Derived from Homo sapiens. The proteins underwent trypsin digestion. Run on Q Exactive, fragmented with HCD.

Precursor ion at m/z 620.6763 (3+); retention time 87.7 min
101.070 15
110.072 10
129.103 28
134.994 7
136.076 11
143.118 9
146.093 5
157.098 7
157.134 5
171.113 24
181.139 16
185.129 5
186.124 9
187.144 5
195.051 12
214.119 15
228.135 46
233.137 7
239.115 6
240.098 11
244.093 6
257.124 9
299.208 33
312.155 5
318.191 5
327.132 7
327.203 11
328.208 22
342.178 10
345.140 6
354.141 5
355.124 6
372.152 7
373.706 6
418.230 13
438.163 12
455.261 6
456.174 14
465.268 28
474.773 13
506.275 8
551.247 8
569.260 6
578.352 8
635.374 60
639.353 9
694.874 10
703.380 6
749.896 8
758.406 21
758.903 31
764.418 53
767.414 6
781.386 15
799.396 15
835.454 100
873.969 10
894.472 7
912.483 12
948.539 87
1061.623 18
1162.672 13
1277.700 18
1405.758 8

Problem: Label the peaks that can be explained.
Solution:
y7 835.454
y8 948.539
y5 635.374
y6 764.418
b3 228.135
a4 299.208
y13-NH3^2 758.903
internal GV-CO 129.103
y3 465.268
b2 171.113
y2 328.208
y9 1061.623
y11 1277.700
y1 181.139
b8-H2O 781.386
internal GGV 214.119
imm Q 101.070
b8 799.396
y10 1162.672
y8^2 474.773
y7^2 418.230
b9 912.483
b4 327.203
y16^2 873.969
imm H 110.072
y12-NH3^2 694.874
internal GGVQ 342.178
a2 143.118
internal QQ 257.124
y11^2 639.353
y12 1405.758
y4 578.352
internal GV 157.098
internal QQD 372.152
internal QDT-H2O 327.132
y3^2 233.137
b9-H2O 894.472
y13^2 767.414
y6-H2O^2 373.706
internal QDT 345.140
y12^2 703.380
internal QD 244.093
b5 455.261
internal LA 185.129
y5^2 318.191
internal LA-CO 157.134

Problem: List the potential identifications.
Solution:
  IGGVQQDTILAEGLHFR[Label:13C(6)] (99%)

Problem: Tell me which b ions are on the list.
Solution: b2, b3, b4, b5, b8 and b9.